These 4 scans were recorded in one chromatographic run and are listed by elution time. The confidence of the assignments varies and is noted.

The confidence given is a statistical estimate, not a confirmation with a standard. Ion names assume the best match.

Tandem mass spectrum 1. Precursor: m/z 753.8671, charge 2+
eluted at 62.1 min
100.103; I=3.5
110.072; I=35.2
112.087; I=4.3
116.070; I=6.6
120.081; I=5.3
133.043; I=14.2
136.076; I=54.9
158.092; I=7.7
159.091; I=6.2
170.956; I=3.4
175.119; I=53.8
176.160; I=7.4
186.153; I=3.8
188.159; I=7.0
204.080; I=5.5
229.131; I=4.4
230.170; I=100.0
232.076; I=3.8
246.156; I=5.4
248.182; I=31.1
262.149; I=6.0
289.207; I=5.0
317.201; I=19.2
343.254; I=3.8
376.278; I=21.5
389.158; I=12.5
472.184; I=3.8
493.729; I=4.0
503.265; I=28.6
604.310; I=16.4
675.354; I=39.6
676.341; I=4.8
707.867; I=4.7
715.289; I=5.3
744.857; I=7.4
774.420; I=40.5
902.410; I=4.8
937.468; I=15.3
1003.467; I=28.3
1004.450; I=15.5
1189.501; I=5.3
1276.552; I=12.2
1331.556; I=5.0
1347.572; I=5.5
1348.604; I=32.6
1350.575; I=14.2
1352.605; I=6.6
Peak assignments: 175.119 [y1], 246.156 [y2], 902.410 [y7], 1003.467 [y8], 317.201 [b1], 503.265 [b3], 604.310 [b4], 675.354 [b5], 774.420 [b6], 937.468 [b7], 158.092 [y1-NH3], 229.131 [y2-NH3], 389.158 [y3-NH3], 715.289 [y5-NH3], 493.729 [y8-NH3++], 289.207 [a1], 744.857 [p-NH3++], 204.080 [int C(cam)A-CO], 232.076 [int C(cam)A], 112.087 [imm R-NH3], 133.043 [imm C(cam)], 136.076 [imm Y], 230.170 [whole tag]
Candidate: (tmt)-SADTAVYYC(cam)AR picked at isotope +1 99%
Formula: C62[13C]4H101N16[15N]O21S
Calculated monoisotopic mass: 1504.7183 Da
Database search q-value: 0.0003

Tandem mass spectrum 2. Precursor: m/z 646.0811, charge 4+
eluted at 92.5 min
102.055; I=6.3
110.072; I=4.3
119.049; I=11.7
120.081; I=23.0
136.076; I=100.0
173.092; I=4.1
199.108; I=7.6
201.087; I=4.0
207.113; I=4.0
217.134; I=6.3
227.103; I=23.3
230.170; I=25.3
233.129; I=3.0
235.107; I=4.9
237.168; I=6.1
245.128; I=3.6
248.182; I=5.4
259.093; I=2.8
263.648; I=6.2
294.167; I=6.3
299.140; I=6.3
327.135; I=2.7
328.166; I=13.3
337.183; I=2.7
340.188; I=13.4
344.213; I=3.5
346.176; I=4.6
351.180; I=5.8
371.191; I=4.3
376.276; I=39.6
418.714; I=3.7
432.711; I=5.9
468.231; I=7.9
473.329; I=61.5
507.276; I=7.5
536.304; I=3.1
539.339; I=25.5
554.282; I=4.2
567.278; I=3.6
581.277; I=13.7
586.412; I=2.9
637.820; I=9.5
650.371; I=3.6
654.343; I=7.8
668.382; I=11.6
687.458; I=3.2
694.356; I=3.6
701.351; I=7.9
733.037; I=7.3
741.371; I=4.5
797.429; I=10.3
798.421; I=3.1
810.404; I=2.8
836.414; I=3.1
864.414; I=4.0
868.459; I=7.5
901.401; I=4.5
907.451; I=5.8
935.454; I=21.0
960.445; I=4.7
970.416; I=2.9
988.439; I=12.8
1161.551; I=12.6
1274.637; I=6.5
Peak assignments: 376.276 [y1], 539.339 [y2], 668.382 [y3], 797.429 [y4], 868.459 [y5], 654.343 [y8++], 294.167 [b2], 554.282 [b4], 701.351 [b5], 351.180 [b5++], 864.414 [b6], 432.711 [b6++], 935.454 [b7], 468.231 [b7++], 1161.551 [b9], 581.277 [b9++], 1274.637 [b10], 637.820 [b10++], 694.356 [b11++], 650.371 [y3-H2O], 173.092 [int AE-CO], 199.108 [int PE-CO], 201.087 [int AE], 207.113 [int YA-CO], 227.103 [int PE], 235.107 [int YA], 259.093 [int EE], 299.140 [int YY-CO], 327.135 [int YY], 340.188 [int PEL], 102.055 [imm E], 110.072 [imm H], 120.081 [imm F], 136.076 [imm Y], 230.170 [whole tag]
Candidate: RHPYFYAPELLYYAEEYK(tmt) 99%
Formula: C123[13C]4H174N25[15N]O32
Calculated monoisotopic mass: 2580.2892 Da
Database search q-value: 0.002

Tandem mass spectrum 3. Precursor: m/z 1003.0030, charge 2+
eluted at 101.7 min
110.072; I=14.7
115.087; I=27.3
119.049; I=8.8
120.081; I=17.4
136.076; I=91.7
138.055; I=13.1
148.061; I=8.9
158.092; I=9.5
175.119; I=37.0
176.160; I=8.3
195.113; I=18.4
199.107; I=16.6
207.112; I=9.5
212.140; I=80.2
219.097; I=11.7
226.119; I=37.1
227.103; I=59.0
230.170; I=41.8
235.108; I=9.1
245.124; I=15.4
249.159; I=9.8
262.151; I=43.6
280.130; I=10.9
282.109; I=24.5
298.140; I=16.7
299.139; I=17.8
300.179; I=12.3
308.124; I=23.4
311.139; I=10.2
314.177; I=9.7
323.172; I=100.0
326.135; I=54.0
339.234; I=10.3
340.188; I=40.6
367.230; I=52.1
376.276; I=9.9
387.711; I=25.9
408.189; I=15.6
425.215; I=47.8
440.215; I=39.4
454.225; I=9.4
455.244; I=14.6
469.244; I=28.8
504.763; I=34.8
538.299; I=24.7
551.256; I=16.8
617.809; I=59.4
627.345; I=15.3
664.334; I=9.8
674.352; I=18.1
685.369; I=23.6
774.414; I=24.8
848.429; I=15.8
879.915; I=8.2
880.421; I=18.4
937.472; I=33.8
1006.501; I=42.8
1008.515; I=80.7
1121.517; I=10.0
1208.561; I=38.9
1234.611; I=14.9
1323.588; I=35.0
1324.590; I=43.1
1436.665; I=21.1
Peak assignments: 148.061 [y1], 219.097 [y2], 367.230 [b1], 627.345 [b3], 774.414 [b4], 937.472 [b5], 1008.515 [b6], 1234.611 [b8], 617.809 [b8++], 674.352 [b9++], 339.234 [a1], 280.130 [int APE-H2O], 298.140 [int APE], 340.188 [int PEL], 408.189 [int PYF], 440.215 [int LYY], 110.072 [imm H], 120.081 [imm F], 136.076 [imm Y], 230.170 [whole tag]
Candidate: (tmt)-HPYFYAPELLYYAE 99%
Formula: C97[13C]4H134N17[15N]O25
Calculated monoisotopic mass: 2003.9872 Da
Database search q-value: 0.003

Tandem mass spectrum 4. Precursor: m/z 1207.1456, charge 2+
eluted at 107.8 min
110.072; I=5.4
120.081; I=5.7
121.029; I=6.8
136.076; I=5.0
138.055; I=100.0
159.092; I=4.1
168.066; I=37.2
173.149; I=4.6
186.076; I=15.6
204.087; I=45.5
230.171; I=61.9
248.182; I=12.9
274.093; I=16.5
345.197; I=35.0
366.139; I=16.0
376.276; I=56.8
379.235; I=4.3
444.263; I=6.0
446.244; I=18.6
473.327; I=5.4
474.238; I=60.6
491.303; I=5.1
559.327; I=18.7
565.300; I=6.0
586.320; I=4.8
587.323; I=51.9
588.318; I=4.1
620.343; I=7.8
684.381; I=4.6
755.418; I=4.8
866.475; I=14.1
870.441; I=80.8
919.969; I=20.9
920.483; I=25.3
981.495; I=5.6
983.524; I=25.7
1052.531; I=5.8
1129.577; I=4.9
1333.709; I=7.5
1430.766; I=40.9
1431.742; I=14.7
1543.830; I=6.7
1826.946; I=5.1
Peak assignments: 376.276 [y1], 491.303 [y2], 620.343 [y3], 866.475 [y5], 981.495 [y6], 1052.531 [y7], 1333.709 [y10], 1430.766 [y11], 1543.830 [y12], 1826.946 [y15], 345.197 [b1], 474.238 [b2], 587.323 [b3], 684.381 [b4], 755.418 [b5], 870.441 [b6], 983.524 [b7], 446.244 [a2], 559.327 [a3], 379.235 [int PPLA], 565.300 [int PPLAAD], 120.081 [imm F], 230.171 [whole tag]
Candidate: (tmt)-DELPADLPPLAADFVEDK(tmt) 75%

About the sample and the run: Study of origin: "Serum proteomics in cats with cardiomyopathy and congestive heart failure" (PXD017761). The analysed material came from Felis catus. Sample details: material: serum. The enzyme used for digestion was trypsin. Mass spectrometer: Q Exactive.